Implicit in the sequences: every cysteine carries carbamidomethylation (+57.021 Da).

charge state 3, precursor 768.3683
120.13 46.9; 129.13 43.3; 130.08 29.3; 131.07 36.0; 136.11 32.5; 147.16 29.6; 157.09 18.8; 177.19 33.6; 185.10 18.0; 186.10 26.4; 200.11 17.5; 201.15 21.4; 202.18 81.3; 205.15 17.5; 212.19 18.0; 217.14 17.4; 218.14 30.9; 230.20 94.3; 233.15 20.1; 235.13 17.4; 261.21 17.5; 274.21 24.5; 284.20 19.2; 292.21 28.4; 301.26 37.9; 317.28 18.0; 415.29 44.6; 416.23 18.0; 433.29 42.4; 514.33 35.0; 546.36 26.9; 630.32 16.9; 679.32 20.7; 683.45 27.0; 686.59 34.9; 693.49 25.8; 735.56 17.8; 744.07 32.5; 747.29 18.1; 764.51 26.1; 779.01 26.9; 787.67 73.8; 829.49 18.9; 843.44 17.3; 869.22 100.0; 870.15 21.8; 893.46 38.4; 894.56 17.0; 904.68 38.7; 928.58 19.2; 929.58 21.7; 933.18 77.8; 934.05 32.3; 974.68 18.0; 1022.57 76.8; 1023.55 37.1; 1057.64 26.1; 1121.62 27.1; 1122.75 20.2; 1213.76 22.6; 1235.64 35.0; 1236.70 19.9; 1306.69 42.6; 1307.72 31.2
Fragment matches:
y16^2: 869.22
y18^2: 933.18
y15^2: 787.67
imm F: 120.13
y7^2 or y4-17: 415.29
y1-18: 129.13
y17^2: 904.68
y13^2: 686.59
a2: 177.19
y14^2: 744.07
imm Y: 136.11
y2: 218.14
y1: 147.16
b3: 292.21
y9: 1057.64
b3-18: 274.21
y11: 1213.76
y2-17: 201.15
b14-18^2: 679.32
y8: 928.58
y7: 829.49
y3: 317.28
y2-18: 200.11
b2: 205.15
Shortlist:
* GFSM(ox)GAYSDSAGVEVIRQDVAK | 99%
Calculated mass: 2302.0900 Da | Error: -3.0 ppm | Matched intensity: 42% | Cleavages seen: 15 of 21 | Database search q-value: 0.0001 | Measured neutral mass: 2302.083 Da | Order taken from the database: G1-F2, S10-A11, G12-V13, I16-D19

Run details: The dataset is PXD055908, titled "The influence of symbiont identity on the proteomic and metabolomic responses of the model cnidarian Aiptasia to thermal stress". The origin of the sample is Exaiptasia diaphana. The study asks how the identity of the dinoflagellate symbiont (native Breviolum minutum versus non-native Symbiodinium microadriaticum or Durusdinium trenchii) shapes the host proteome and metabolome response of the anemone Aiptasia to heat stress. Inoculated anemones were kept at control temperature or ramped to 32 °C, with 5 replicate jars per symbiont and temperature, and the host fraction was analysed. The sample: material: host tissue fraction (symbionts removed). The enzyme used for digestion was trypsin. Acquired on Orbitrap Fusion Lumos with HCD. Fragment m/z values are accurate only to about 0.5.